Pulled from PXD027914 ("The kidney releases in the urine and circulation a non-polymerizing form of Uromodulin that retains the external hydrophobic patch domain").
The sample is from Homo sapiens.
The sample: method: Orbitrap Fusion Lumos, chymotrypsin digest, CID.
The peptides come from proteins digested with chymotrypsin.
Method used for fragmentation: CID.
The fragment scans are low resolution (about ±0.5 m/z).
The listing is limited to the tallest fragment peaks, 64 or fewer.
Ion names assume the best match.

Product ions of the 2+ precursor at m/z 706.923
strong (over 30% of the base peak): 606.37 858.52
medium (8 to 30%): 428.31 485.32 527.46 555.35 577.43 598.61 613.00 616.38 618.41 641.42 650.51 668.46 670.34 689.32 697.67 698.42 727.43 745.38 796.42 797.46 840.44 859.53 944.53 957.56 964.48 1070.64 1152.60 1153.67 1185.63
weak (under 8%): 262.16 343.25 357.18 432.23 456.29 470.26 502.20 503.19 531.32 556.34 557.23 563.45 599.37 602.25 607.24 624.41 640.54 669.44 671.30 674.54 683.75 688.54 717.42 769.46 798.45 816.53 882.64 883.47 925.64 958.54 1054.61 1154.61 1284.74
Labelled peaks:
- y8, 858.52
- b5, 555.35
- b11++, 613.00
- b7, 797.46
- b6, 668.46
- y9, 957.56
- y6, 616.38
- y7, 745.38
- b10++, 577.43
- y10, 1070.64
- y11, 1185.63
- b12++, 641.42
- y8 M+1, 859.53
- b6-H2O, 650.51
- a4, 428.31
- y8-H2O, 840.44
- y7-H2O, 727.43
- y12, 1284.74
- b9, 1054.61
- b4, 456.29
- b8, 925.64
- b7 M+1, 798.45
- b3, 343.25
- b5 M+1, 556.34
- a7, 769.46
- y9 M+1, 958.54
- b6 M+1, 669.44
Match: KVDLVLEKEVAGL (0.99)
Modifications: none
Formula: C64H113N15O20
Calculated mass: 1411.8286 Da
Backbone bonds with an ion: 12 of 12
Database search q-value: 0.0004
Protein: Ganglioside GM2 activator (GM2A, P17900)
Residues: 81-93
Taxon: Homo sapiens
Neutral mass: 1411.831 Da
Order taken from the database: none